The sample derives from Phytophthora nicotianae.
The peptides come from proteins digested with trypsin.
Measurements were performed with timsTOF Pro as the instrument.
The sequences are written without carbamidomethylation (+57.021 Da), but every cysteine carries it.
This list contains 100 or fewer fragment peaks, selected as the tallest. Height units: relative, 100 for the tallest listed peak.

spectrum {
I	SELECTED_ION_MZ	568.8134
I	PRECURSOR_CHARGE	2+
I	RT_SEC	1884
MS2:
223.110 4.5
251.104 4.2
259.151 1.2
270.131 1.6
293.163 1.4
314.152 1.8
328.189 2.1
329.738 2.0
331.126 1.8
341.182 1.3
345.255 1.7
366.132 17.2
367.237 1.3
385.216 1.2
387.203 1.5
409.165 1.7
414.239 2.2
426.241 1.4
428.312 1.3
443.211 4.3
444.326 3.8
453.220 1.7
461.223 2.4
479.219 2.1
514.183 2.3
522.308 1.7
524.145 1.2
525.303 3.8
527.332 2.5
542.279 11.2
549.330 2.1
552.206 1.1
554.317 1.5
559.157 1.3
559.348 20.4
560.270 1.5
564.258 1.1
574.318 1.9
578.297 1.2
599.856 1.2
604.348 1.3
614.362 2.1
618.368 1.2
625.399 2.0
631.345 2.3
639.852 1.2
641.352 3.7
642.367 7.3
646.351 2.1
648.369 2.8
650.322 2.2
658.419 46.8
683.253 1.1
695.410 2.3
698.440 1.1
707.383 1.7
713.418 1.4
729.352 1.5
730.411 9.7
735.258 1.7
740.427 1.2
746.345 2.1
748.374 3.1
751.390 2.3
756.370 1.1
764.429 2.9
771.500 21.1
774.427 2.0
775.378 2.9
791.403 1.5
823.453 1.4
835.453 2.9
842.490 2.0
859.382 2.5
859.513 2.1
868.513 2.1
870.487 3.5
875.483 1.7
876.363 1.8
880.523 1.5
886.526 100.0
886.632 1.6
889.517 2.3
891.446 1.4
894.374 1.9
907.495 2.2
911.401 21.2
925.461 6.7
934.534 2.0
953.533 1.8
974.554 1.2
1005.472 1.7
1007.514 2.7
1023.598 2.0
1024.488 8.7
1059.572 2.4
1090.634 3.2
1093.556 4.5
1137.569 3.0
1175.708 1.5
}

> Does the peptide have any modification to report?
No, none.

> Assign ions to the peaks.
223.11 (a2), 251.10 (b2), 328.19 (internal DLV), 345.26 (y3), 366.13 (b3), 444.33 (y4), 479.22 (b4), 525.30 (y9++), 559.35 (y5), 560.27 (b5-H2O), 578.30 (b5), 658.42 (y6), 771.50 (y7), 868.51 (y8-H2O), 886.53 (y8), 891.45 (b8)

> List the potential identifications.
1. SYDLVDVVVK - 99%

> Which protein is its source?
Endosomal protein P24B (AM587_10016940, A0A0W8C882), residues 62 to 71; it is shared, with other genes numbering 3.

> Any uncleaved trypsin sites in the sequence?
Zero missed sites.

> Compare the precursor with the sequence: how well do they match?
Theoretical m/z 568.8135; mass error -0.2 ppm.